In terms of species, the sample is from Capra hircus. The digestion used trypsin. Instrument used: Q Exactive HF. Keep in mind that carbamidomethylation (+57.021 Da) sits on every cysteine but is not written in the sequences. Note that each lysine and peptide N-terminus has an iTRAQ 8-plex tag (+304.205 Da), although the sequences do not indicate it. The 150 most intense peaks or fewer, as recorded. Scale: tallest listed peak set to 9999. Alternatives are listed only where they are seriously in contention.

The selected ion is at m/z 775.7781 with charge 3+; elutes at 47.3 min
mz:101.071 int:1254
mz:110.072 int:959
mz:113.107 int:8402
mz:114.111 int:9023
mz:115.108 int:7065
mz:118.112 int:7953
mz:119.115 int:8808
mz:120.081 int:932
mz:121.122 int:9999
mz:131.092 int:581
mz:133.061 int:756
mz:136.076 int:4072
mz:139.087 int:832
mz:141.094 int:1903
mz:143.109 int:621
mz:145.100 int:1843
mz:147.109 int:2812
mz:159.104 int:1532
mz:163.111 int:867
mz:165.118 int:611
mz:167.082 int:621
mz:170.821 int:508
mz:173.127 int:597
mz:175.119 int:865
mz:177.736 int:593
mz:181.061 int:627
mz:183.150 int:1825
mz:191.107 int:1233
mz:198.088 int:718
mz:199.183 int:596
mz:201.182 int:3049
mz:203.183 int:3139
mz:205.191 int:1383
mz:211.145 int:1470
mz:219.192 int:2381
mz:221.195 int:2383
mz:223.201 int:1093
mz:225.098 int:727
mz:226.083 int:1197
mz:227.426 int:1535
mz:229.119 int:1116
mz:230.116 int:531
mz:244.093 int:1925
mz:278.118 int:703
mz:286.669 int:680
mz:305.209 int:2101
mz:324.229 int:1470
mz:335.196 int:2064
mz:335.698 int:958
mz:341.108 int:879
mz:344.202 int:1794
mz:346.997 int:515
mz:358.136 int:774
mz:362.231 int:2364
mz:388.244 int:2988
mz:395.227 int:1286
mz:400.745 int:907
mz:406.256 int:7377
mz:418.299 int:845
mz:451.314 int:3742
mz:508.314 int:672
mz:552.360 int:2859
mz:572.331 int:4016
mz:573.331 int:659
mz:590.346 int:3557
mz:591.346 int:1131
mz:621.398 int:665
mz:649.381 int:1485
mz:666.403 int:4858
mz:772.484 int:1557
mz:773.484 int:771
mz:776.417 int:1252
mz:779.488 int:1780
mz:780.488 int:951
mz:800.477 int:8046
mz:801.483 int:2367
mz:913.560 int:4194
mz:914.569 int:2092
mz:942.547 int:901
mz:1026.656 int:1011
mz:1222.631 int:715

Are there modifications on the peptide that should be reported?
No, nothing to report.

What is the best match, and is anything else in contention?
- TPSPLILDQNYINTK	very high

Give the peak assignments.
  451.314 y1
  552.360 y2
  666.403 y3
  779.488 y4
  942.547 y5
  406.256 b1
  590.346 b3
  800.477 b5
  913.560 b6
  649.381 y3-NH3
  572.331 b3-H2O
  772.484 a5
  211.145 int(PL)
  229.119 int(LD)
  358.136 int(DQN)
  395.227 int(PSPL)
  101.071 immonium Q
  136.076 immonium Y
  305.209 tag ion
  113.107 tag reporter
  114.111 tag reporter
  115.108 tag reporter
  118.112 tag reporter
  119.115 tag reporter
  121.122 tag reporter
  573.331 b3-H2O iso1
  591.346 b3 iso1
  773.484 a5 iso1
  780.488 y4 iso1
  801.483 b5 iso1
  914.569 b6 iso1

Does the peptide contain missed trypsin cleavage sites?
Missed sites: 0.

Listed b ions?
b1, b3, b5 and b6.

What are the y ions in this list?
y1, y2, y3, y4 and y5.

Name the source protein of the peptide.
Cyclin L1 (CCNL1, A0A452ERE7), residues 164 to 178 (not unique: other genes encoding it, 1).